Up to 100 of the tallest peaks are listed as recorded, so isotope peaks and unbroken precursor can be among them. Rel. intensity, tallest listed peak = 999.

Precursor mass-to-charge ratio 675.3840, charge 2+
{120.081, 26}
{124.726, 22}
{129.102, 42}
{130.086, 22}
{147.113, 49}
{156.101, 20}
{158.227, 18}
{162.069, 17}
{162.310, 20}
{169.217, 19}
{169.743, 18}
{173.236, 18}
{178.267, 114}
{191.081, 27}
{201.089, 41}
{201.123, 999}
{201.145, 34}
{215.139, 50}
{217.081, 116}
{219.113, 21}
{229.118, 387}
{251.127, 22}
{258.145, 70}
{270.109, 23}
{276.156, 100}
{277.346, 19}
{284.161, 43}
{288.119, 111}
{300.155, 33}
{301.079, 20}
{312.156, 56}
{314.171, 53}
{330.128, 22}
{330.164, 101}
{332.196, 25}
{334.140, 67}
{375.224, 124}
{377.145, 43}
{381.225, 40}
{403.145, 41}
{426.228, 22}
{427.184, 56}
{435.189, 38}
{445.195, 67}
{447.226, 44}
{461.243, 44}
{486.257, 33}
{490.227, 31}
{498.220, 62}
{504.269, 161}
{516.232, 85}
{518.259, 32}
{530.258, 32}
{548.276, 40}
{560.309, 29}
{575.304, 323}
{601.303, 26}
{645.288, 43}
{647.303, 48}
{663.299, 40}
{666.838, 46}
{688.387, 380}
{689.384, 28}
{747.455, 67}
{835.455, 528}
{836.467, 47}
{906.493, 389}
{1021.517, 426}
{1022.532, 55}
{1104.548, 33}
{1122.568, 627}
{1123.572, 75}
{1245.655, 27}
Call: no peptide assigned

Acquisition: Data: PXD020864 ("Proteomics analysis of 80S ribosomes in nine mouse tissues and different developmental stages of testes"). The sample analysed here came from Mus musculus. 80S monosomes isolated; proteins extracted in urea buffer, trypsin digested, desalted on tC18 Sep-Pak; nanoLC (Easy-nLC 1200, PepMap C18 trap and 25 cm analytical column) coupled to Orbitrap Fusion Lumos. Sample conditions: material: liver; time: adult; extract: 80S ribosome (monosome) proteins. The digesting enzyme was trypsin. Fragment spectra were generated by HCD and measured on Orbitrap Fusion Lumos.